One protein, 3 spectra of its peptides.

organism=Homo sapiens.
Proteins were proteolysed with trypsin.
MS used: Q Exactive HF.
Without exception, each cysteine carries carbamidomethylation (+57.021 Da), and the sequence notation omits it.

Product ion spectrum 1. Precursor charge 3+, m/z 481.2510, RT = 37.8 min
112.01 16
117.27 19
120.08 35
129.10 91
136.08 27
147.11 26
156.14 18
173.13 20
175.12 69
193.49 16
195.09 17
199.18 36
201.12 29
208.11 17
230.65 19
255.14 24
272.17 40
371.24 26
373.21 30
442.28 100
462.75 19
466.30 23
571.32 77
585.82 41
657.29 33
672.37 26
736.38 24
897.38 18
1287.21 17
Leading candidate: DGVNRDLTEAVPR
Chance of being right: 0.99
Lower-ranked matches: n/a
Annotated peaks: 175.12 y1+ +R; 272.17 y2+ +P; 371.24 y3+ +V; 442.28 y4+ +A; 571.32 y5+ +E; 672.37 y6+ +T; 585.82 y10++; 255.14 y2-NH3+

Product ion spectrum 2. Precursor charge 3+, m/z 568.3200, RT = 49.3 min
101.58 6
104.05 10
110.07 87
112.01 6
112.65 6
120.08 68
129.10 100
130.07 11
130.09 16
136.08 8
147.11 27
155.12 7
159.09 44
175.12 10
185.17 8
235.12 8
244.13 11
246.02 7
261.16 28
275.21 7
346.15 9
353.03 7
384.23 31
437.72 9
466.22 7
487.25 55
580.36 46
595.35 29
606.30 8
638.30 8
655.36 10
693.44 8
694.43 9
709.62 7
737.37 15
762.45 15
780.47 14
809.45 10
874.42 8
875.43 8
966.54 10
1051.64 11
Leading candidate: NRIPVLSWIHPENK
Chance of being right: 0.99
Lower-ranked matches: n/a
Annotated peaks: 147.11 y1+ +K; 261.16 y2+ +N; 487.25 y4+ +PE; 244.13 y4++; 384.23 b3+ +NRI; 580.36 b5+ +PV; 693.44 b6+ +L; 780.47 b7+ +S; 966.54 b8+ +W; 129.10 y1-H2O+; 130.09 y1-NH3+; 606.30 y5-H2O+; 762.45 b7-H2O+; 235.12 HP internal; 110.07 imm H; 159.09 imm W

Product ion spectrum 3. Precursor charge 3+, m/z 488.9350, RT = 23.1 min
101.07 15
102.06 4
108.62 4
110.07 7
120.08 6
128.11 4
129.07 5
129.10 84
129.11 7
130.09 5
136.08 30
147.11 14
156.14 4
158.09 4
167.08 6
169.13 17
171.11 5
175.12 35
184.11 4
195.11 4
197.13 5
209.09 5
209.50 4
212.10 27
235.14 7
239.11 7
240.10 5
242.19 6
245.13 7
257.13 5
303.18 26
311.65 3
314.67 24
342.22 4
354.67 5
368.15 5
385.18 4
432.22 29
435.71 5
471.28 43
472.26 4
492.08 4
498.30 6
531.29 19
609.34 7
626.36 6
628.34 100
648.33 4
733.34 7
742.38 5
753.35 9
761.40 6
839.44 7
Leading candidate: IKQQQPNPVEQR
Chance of being right: 0.99
Lower-ranked matches: n/a
Annotated peaks: 175.12 y1+ +R; 303.18 y2+ +Q; 432.22 y3+ +E; 531.29 y4+ +V; 628.34 y5+ +P; 314.67 y5++; 742.38 y6+ +N; 839.44 y7+ +P; 242.19 b2+ +IK; 498.30 b4+ +QQ; 626.36 b5+ +Q; 158.09 y1-NH3+; 609.34 b5-NH3+; 169.13 PV-CO internal; 184.11 PN-CO internal; 197.13 PV internal; 212.10 PN internal; 257.13 QQ internal; 385.18 QQQ internal; 101.07 imm Q; 102.06 imm E; 129.11 imm R

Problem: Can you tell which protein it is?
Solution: Myotubularin (MTM1, Q13496).

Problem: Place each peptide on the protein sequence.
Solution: DGVNRDLTEAVPR (25-37), NRIPVLSWIHPENK (223-236), IKQQQPNPVEQR (545-556).

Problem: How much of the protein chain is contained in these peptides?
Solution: 39 of its 603 residues (6%).